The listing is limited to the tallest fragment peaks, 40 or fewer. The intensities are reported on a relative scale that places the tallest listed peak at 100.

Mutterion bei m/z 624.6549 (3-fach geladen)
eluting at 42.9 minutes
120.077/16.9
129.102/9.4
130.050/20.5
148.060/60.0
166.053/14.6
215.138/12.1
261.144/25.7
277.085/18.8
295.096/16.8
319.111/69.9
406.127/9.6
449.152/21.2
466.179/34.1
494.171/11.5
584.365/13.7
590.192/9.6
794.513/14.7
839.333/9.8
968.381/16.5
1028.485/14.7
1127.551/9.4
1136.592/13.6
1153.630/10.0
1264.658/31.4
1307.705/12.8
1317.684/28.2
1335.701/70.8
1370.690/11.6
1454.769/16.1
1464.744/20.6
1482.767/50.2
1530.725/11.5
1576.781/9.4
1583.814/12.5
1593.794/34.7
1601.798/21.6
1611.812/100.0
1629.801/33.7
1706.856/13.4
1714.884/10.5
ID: ELNKVTSLHNQAFEIE
P(correct): 0.90
Monoisotopic mass: 1870.9425 Da; Mass error: +0.2 ppm; Explained intensity: 58%; Cleavages seen: 7 of 15; Protein match: RB1-inducible coiled-coil protein 1 (RB1CC1, Q8TDY2); Protein positions: 1154-1169; Precursor neutral mass: 1870.943 Da; Order not fixed by the main ion series: E1-L2, N3-N10
Labelled peaks:
y1	148.060
y2	261.144
y14	1629.801
b10	1136.592
b11	1264.658
b12	1335.701
b13	1482.767
b14	1611.812
y1-H2O	130.050
b12-H2O	1317.684
b13-H2O	1464.744
b14-H2O	1593.794
a2	215.138
a12	1307.705
a13	1454.769
a14	1583.814

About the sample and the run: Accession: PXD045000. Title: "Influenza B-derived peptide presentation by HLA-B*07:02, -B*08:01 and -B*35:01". This one is from Homo sapiens. Sample conditions: strain: C1R.B*07:02; material: B-lymphoblastoid cells; genotype: transfected with HLA-B*07:02; treatment: uninfected; extract: HLA class I peptides immunopurified with W6/32 antibody; fraction: pool 8. The analysis was done without digesting the sample with a protease. Data were collected on Q Exactive.